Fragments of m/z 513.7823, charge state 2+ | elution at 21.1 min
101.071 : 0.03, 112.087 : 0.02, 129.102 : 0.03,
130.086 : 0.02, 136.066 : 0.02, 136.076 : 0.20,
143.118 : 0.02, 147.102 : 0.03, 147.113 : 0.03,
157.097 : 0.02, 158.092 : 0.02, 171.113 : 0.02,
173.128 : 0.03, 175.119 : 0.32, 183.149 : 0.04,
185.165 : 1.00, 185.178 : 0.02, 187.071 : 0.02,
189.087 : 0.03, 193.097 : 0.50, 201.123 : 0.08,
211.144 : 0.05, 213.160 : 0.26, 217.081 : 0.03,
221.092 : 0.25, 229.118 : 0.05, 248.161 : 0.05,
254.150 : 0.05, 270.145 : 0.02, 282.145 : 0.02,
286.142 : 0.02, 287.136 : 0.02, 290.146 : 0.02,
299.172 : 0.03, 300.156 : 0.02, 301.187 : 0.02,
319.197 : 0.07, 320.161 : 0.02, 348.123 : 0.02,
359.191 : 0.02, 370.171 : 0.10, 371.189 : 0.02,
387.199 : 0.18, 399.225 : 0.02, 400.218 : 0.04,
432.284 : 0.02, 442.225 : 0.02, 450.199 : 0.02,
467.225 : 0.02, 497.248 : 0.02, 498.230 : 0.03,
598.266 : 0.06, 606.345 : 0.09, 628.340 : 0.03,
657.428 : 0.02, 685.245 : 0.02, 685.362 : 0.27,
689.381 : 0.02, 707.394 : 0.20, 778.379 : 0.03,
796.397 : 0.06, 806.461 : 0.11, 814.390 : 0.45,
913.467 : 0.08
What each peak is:
m/z 175.119: y1 +R
m/z 290.146: y2 +D
m/z 387.199: y3 +P
m/z 628.340: y5 +IQ
m/z 685.362: y6 +G
m/z 913.467: y8 +VE
m/z 213.160: b2 +IV
m/z 399.225: b4 +EG
m/z 158.092: y1-NH3
m/z 370.171: y3-NH3
m/z 497.248: y4-H2O
m/z 498.230: y4-NH3
m/z 796.397: y7-H2O
m/z 185.165: a2
m/z 143.118: int. GI-CO
m/z 171.113: int. GI
m/z 187.071: int. EG
m/z 201.123: int. VE-CO
m/z 229.118: int. VE
m/z 282.145: int. EGI-H2O
m/z 299.172: int. GIQ
m/z 300.156: int. EGI
m/z 101.071: Imm-Q
m/z 112.087: Imm-R-NH3
Call: IVEGIQPDR (prob. 99%)
Mods: none
Elemental formula: C44H75N13O15
Matched intensity: 50%
Organism: Chlamydomonas reinhardtii
Residues whose order the peaks leave open: I5-Q6

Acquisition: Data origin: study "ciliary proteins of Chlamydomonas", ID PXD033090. Derived from Chlamydomonas reinhardtii. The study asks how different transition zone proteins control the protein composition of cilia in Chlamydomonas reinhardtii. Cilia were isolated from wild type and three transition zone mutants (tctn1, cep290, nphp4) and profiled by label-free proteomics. The protein sample was treated with trypsin for digestion. Mass spectrometer: Q Exactive HF. Fragmentation method: HCD.